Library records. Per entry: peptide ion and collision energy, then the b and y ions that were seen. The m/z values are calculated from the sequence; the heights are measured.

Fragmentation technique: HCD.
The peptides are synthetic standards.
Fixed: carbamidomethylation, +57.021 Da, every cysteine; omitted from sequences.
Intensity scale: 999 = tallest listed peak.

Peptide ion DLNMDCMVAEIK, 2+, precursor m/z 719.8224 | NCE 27
<pre>
(147.113 220) [y1];
(229.118 410) [b2];
(260.197 250) [y2];
(343.161 529) [b3];
(389.239 120) [y3];
(425.712 40) [y7^2+];
(460.277 410) [y4];
(474.202 60) [b4];
(548.745 30) [y9^2+];
(559.345 170) [y5];
(605.767 110) [y10^2+];
(690.385 180) [y6];
(850.416 390) [y7];
(880.300 30) [b7];
(965.443 999) [y8];
(979.368 30) [b8];
(1096.484 559) [y9];
(1210.526 450) [y10]
</pre>

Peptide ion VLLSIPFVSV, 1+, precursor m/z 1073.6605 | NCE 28
<pre>
(205.118 30) [y2];
(213.160 180) [b2];
(304.187 80) [y3];
(326.244 100) [b3];
(413.276 230) [b4];
(451.255 30) [y4];
(526.360 30) [b5];
(548.308 999) [y5];
(661.392 60) [y6]
</pre>

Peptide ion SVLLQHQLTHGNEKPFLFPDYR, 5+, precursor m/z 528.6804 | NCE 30
<pre>
(175.119 50) [y1];
(187.108 280) [b2];
(275.635 220) [y4^2+];
(300.192 40) [b3];
(338.182 999) [y2];
(349.169 60) [y5^2+];
(453.209 90) [y3];
(527.771 60) [y8^2+];
(540.604 30) [y13^3+];
(550.262 599) [y4];
(574.286 10) [y14^3+];
(648.355 10) [b17^3+];
(654.667 10) [y16^3+];
(697.330 260) [y5];
(700.353 210) [y17^3+];
(741.872 50) [y12^2+];
(743.040 50) [y18^3+];
(780.734 20) [y19^3+];
(810.414 180) [y6];
(822.425 40) [b21^3+];
(917.468 20) [y15^2+];
(957.483 50) [y7];
(981.497 30) [y16^2+];
(1054.536 170) [y8]
</pre>

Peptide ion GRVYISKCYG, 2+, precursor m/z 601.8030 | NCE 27
<pre>
(214.130 38) [b2];
(239.103 230) [y2];
(399.133 423) [y3];
(476.262 77) [b4];
(482.755 999) [b8^2+];
(527.228 77) [y4];
(564.287 692) [b9^2+];
(573.292 38) [y9^2+];
(589.346 423) [b5];
(614.260 154) [y5];
(676.378 269) [b6];
(804.473 884) [b7];
(964.503 115) [b8]
</pre>

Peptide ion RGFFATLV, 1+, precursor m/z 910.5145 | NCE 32
<pre>
(214.130 300) [b2];
(361.198 270) [b3];
(508.267 310) [b4];
(579.304 360) [b5];
(680.352 360) [b6];
(793.436 999) [b7]
</pre>

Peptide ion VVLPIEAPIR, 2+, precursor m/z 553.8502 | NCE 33
<pre>
(175.119 30) [y1];
(199.144 959) [b2];
(312.228 80) [b3];
(349.713 10) [y6^2+];
(385.256 70) [y3];
(398.240 959) [y7^2+];
(454.782 240) [y8^2+];
(456.293 220) [y4];
(585.336 380) [y5];
(698.420 170) [y6];
(795.472 999) [y7];
(908.556 180) [y8]
</pre>

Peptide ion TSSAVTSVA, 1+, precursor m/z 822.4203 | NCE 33
<pre>
(189.087 246) [b2];
(189.123 200) [y2];
(276.119 184) [b3];
(347.156 999) [b4];
(377.203 108) [y4];
(446.225 768) [b5];
(547.272 200) [b6];
(634.304 154) [b7]
</pre>

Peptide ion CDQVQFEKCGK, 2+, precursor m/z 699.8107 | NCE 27
<pre>
(147.113 96) [y1];
(204.134 202) [y2];
(276.065 266) [b2];
(364.165 425) [y3];
(404.123 999) [b3];
(492.260 351) [y4];
(498.253 21) [y8^2+];
(503.192 414) [b4];
(562.282 393) [y9^2+];
(619.795 181) [y10^2+];
(621.302 244) [y5];
(626.758 21) [b10^2+];
(631.250 128) [b5];
(768.371 553) [y6];
(778.319 64) [b6];
(896.429 786) [y7];
(907.361 74) [b7];
(995.498 425) [y8];
(1035.456 21) [b8];
(1123.556 128) [y9];
(1195.487 64) [b9];
(1252.509 74) [b10]
</pre>

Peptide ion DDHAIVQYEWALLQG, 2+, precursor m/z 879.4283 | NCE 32
<pre>
(159.095 959) [immonium W];
(204.098 749) [y2];
(317.182 340) [y3];
(368.120 150) [b3];
(430.266 50) [y4];
(439.157 599) [b4];
(471.719 120) [b8^2+];
(501.303 40) [y5];
(536.241 340) [b9^2+];
(552.241 699) [b5];
(629.280 589) [b10^2+];
(651.310 629) [b6];
(664.799 679) [b11^2+];
(721.341 50) [b12^2+];
(779.368 529) [b7];
(942.432 360) [b8];
(1071.474 999) [b9];
(1257.553 200) [b10];
(1328.591 480) [b11];
(1441.675 160) [b12]
</pre>

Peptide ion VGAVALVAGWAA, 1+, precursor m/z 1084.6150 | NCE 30
<pre>
(228.134 130) [b3];
(327.203 130) [b4];
(398.240 370) [b5];
(511.324 999) [b6];
(610.392 230) [b7];
(681.429 80) [b8];
(738.451 190) [b9];
(924.530 60) [b10];
(995.567 130) [b11]
</pre>

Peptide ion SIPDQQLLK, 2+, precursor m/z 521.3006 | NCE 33
<pre>
(147.113 140) [y1];
(201.123 120) [b2];
(260.197 70) [y2];
(373.281 50) [y3];
(421.243 999) [y7^2+];
(501.340 40) [y4];
(629.398 170) [y5];
(744.425 340) [y6];
(841.478 689) [y7]
</pre>

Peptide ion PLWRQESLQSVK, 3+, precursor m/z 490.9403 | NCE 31
<pre>
(147.113 200) [y1];
(211.144 100) [b2];
(246.181 60) [y2];
(277.166 20) [b4^2+];
(333.213 90) [y3];
(341.195 10) [b5^2+];
(405.716 30) [b6^2+];
(449.233 60) [b7^2+];
(461.272 40) [y4];
(505.775 30) [b8^2+];
(537.799 60) [y9^2+];
(553.325 10) [b4];
(569.804 70) [b9^2+];
(574.356 30) [y5];
(613.320 40) [b10^2+];
(630.838 999) [y10^2+];
(661.388 60) [y6];
(687.380 829) [y11^2+];
(790.430 10) [y7];
(810.426 20) [b6];
(897.458 30) [b7];
(918.489 20) [y8];
(1010.542 50) [b8];
(1225.632 10) [b10]
</pre>

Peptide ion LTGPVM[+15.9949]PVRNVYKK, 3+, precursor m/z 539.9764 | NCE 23
<pre>
(147.113 20) [y1];
(215.139 300) [b2];
(575.824 20) [y9^2+];
(673.884 100) [y11^2+];
(702.395 999) [y12^2+];
(752.919 280) [y13^2+]
</pre>